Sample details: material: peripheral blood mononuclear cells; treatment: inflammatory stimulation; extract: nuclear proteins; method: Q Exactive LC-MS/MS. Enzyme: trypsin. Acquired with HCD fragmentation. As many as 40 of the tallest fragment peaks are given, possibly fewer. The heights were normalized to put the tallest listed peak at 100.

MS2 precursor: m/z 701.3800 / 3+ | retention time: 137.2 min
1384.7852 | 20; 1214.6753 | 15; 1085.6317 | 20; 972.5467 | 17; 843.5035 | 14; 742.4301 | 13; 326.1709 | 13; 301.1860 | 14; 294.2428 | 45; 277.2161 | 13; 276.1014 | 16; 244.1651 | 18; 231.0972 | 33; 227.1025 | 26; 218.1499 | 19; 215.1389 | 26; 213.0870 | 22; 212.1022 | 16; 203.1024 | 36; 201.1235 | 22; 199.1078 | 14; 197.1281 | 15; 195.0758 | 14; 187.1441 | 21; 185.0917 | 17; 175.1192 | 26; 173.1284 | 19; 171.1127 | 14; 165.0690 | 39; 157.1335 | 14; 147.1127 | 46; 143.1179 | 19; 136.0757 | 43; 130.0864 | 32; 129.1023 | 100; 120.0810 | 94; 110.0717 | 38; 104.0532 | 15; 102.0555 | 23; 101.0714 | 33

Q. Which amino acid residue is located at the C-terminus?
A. Lysine [K].

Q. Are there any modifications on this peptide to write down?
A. Yes. Modification list: oxidation on M1.

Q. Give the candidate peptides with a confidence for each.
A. M[Oxidation]QETLVGLELENERLLAK - 0.99

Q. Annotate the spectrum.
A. y1-H2O 129.1023, y1 147.1127, Q immonium 101.0714, y1-NH3 130.0864, E immonium 102.0555, y2-NH3 201.1235, y12 1384.7852, y9 1085.6317, y2 218.1499, y8 972.5467, b2-CH4SO 212.1022, b2 276.1014, y10 1214.6753, M immonium 104.0532, y7 843.5035, y13^2 742.4301